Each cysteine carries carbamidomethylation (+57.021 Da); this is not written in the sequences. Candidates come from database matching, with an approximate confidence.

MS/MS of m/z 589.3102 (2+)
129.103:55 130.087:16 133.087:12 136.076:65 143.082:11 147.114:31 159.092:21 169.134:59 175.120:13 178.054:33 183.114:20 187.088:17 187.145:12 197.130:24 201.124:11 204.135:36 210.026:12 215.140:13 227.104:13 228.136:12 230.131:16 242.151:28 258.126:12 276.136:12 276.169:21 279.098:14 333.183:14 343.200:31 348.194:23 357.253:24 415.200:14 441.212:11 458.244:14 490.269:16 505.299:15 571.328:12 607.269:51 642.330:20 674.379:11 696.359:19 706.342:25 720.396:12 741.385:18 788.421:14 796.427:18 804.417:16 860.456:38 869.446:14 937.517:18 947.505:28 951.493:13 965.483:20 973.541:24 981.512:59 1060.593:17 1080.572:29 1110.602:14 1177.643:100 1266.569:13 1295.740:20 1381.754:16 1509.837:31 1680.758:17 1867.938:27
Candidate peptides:
1. PVNFESFPLK, 90%
Chemical formula: C57H84N12O15 | Calculated monoisotopic mass: 1176.6179 Da | Share of listed intensity explained: 23% | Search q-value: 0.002 | Protein: Isoform 3 of Double-stranded RNA-binding protein Staufen homolog 1 (STAU1, O95793-3) | Organism: Homo sapiens | Measured neutral mass: 1176.606 Da | Stretches of unproven order: N3-F4, E5-F7, P8-L9
Explained peaks:
| m/z | ion |
|---|---|
| 129.103 | y1-H2O |
| 130.087 | y1-NH3 |
| 147.114 | y1 |
| 169.134 | a2 |
| 197.130 | b2 |
| 357.253 | y3 |
| 441.212 | b4-NH3 |
| 458.244 | b4 |
| 720.396 | y6 |
| 981.512 | y8 |
| 1080.572 | y9 |

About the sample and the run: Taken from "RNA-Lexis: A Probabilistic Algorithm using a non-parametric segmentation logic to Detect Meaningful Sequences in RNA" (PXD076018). The sample material stems from Homo sapiens. Protease used: trypsin. Acquired on Orbitrap Exploris 480. Processing: isotope clusters collapsed and converted to charge 1; other peaks left as measured.